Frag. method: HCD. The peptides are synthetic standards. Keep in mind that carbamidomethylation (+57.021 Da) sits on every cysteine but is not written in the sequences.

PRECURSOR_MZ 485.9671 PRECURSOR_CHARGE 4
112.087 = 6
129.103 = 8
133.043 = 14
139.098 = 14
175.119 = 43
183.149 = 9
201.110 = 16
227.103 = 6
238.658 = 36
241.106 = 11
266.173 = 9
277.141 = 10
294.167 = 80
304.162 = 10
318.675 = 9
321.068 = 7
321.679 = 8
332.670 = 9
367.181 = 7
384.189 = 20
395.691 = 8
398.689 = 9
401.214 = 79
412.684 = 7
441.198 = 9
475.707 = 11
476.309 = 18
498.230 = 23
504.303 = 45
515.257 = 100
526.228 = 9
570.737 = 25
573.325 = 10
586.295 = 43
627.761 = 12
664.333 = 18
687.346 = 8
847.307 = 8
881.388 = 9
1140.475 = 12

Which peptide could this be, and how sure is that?
1) RHPLCCGSGDNTANPER (high, 99%)

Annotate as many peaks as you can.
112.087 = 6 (imm. R-NH3)
129.103 = 8 (n/a)
133.043 = 14 (imm. C(cam))
139.098 = 14 (n/a)
175.119 = 43 (y1)
183.149 = 9 (n/a)
201.110 = 16 (y3(2+))
227.103 = 6 (internal PE)
238.658 = 36 (n/a)
241.106 = 11 (n/a)
266.173 = 9 (a2)
277.141 = 10 (b2-NH3)
294.167 = 80 (b2)
304.162 = 10 (y2)
318.675 = 9 (n/a)
321.068 = 7 (internal CC)
321.679 = 8 (n/a)
332.670 = 9 (b5(2+))
367.181 = 7 (n/a)
384.189 = 20 (y3-NH3)
395.691 = 8 (n/a)
398.689 = 9 (n/a)
401.214 = 79 (y3)
412.684 = 7 (b6(2+))
441.198 = 9 (b7(2+))
475.707 = 11 (b8-H2O(2+))
476.309 = 18 (a4)
498.230 = 23 (y4-NH3)
504.303 = 45 (b4)
515.257 = 100 (y4)
526.228 = 9 (n/a)
570.737 = 25 (b10(2+))
573.325 = 10 (n/a)
586.295 = 43 (y5)
627.761 = 12 (b11(2+))
664.333 = 18 (b5)
687.346 = 8 (y6)
847.307 = 8 (n/a)
881.388 = 9 (b7)
1140.475 = 12 (b10)